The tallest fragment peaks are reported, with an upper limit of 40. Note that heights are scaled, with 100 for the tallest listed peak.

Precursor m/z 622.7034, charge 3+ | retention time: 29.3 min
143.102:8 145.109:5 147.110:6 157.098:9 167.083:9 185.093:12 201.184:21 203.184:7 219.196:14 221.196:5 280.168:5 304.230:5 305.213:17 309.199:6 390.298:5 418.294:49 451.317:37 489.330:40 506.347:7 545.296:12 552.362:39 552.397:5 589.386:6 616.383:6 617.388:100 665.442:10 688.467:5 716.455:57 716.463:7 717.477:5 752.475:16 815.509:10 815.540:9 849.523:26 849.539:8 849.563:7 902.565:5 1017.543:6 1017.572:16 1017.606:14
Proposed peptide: [+304.2054]-LAQVVSDPSLTK[+304.2054]
Estimated confidence: high, 99%
Modifications: an iTRAQ 8-plex tag on the N-terminus and an iTRAQ 8-plex tag on K12 | Molecular formula: C69[13C]14H144N20[15N]2O25 | Calculated mass: 1865.1083 Da | Precursor error: -10.7 ppm | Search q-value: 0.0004 | Neutral mass: 1865.088 Da
Peak assignments: intact tag at 305.213; a1 at 390.298; b1 at 418.294; y1 at 451.317; b2 at 489.330; y2 at 552.362; a3 at 589.386; b3 at 617.388; y3 at 665.442; b4 at 716.463; y4 at 752.475; b5 at 815.540; y5 at 849.539; b6 at 902.565; b7 at 1017.572

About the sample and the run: The sample analysed here came from Arachis hypogaea. The sample: run type: fraction series; material: shell; extract: high-pH reversed-phase peptide fraction; itraq channels: mixed treatment conditions. The proteins underwent trypsin digestion. Note that the instrument was TripleTOF 5600.